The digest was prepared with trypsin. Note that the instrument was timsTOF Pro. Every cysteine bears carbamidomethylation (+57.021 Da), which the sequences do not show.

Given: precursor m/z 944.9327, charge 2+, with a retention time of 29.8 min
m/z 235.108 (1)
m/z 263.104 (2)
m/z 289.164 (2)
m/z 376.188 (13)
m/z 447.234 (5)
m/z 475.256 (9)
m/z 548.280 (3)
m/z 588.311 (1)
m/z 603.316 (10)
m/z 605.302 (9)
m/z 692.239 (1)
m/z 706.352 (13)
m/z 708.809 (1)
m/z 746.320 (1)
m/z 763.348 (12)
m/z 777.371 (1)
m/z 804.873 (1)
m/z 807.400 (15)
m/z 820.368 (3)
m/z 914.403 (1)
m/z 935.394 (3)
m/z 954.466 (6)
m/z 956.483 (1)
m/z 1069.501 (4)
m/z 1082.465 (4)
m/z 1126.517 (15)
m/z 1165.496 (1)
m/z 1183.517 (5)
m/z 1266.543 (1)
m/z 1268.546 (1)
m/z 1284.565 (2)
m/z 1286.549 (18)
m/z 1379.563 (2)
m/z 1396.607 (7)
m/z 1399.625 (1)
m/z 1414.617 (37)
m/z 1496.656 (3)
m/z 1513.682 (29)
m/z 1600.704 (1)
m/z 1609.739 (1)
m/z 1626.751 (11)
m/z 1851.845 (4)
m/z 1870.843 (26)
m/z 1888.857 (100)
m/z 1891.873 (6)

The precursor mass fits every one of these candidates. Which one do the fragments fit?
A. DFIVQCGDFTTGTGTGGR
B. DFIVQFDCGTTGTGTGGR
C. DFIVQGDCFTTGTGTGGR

The answer is A.

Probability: 0.99
Fragment ions: 235.108 a2, 263.104 b2, 289.164 y3, 376.188 b3, 447.234 y5, 475.256 b4, 548.280 y6, 603.316 b5, 605.302 y7, 706.352 y8, 746.320 b6-17, 763.348 b6, 804.873 y16-18(2+), 807.400 y9, 820.368 b7, 935.394 b8, 954.466 y10, 1069.501 y11, 1082.465 b9, 1126.517 y12, 1165.496 b10-18, 1183.517 b10, 1266.543 b11-18, 1268.546 y13-18, 1284.565 b11, 1286.549 y13, 1396.607 y14-18, 1414.617 y14, 1496.656 y15-17, 1513.682 y15, 1600.704 b15, 1609.739 y16-17, 1626.751 y16, 1888.857 p